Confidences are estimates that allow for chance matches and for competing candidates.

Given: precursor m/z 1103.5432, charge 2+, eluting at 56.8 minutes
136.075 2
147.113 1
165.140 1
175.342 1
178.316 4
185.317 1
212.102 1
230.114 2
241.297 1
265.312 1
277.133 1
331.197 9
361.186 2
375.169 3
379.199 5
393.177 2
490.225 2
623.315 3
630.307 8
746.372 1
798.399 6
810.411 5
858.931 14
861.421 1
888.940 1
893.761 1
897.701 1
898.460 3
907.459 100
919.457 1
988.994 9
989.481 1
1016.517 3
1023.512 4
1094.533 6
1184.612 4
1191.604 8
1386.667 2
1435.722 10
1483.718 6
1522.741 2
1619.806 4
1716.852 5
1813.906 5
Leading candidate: QTYPPPSPFPAPQPAPSDPSK
Assignment confidence: secure
Explained intensity: 85%
Specificity: one end was not made by the enzyme
Identified fragments: 147.113 [y1+], 331.197 [y3+], 630.307 [y6+], 798.399 [y8+], 1023.512 [y10+], 1094.533 [y11+], 1191.604 [y12+], 1435.722 [y14+], 1522.741 [y15+], 1619.806 [y16+], 810.411 [y16++], 1716.852 [y17+], 858.931 [y17++], 1813.906 [y18+], 907.459 [y18++], 988.994 [y19++], 230.114 [b2+], 393.177 [b3+], 490.225 [b4+], 898.460 [y18-H2O++], 212.102 [b2-H2O+], 375.169 [b3-H2O+], 379.199 [internal-PPPS], 623.315 [internal-PPPSPF], 136.075 [Imm-Y]

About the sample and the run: The study's record names Yarrowia lipolytica and Rhodotorula toruloides. The sample: strain: IFO0880; material: cells; method: label-free data-dependent acquisition, Orbitrap Fusion Lumos. The proteins underwent trypsin digestion. Fragmentation was carried out by HCD.